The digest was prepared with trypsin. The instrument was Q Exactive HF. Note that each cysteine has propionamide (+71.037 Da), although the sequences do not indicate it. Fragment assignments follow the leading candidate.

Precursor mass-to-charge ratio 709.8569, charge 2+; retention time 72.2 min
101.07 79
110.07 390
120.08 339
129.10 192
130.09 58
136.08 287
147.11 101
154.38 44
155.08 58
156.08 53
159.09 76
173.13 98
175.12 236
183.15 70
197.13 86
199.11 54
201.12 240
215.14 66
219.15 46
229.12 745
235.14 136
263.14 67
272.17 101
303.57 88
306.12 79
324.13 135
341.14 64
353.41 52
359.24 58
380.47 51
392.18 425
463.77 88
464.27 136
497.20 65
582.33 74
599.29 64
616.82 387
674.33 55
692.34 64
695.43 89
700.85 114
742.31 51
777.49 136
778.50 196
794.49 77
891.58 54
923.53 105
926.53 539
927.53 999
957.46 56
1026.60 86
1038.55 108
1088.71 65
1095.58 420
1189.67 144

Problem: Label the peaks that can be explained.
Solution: 175.12 y1, 582.33 y4, 695.43 y5, 794.49 y6, 923.53 y7, 1038.55 y8, 1095.58 y9, 616.82 y10^2, 674.33 y11^2, 324.13 b3, 306.12 b3-H2O, 700.85 precursor-H2O^2, 110.07 H immonium, 120.08 F immonium

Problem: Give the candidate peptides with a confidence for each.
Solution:
1) ADHGDEVLFLFR (99%)

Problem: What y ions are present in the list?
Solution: y1, y4, y5, y6, y7, y8, y9, y10 and y11.

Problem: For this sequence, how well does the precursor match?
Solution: Computed m/z 709.8568, giving +0.2 ppm error.

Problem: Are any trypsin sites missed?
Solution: Missed sites: 0.

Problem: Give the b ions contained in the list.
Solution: b3.